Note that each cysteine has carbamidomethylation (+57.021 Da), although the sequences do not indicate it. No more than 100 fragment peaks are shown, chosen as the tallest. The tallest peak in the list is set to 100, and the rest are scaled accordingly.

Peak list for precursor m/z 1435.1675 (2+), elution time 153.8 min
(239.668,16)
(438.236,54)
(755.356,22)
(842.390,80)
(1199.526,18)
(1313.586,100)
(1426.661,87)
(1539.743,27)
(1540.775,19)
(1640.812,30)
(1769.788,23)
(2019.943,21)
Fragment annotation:
438.236	y4
755.356	y7
842.390	y8
1313.586	y12
1426.661	y13
1539.743	y14
1640.812	y15
2019.943	y18
Putative IDs:
1. LTVSYDGNSYETLLNDIESTTDGSFK (90%)
Modified residues: none
Precursor mass error: +0.5 ppm
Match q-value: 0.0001
From protein: Methylcrotonoyl-CoA carboxylase subunit alpha, mitochondrial (mccc-1, O45430)
Species: Caenorhabditis elegans

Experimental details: Biological source: Caenorhabditis elegans. The sample: material: whole animals, neuronal proteins labelled by TurboID; genotype: pkc-1(nj3) loss of function; pan-neuronal TurboID; time: young adult; extract: streptavidin-enriched proteins, total peptides. Protein digestion was performed with trypsin. Fragmentation by HCD; spectra measured on Q Exactive HF.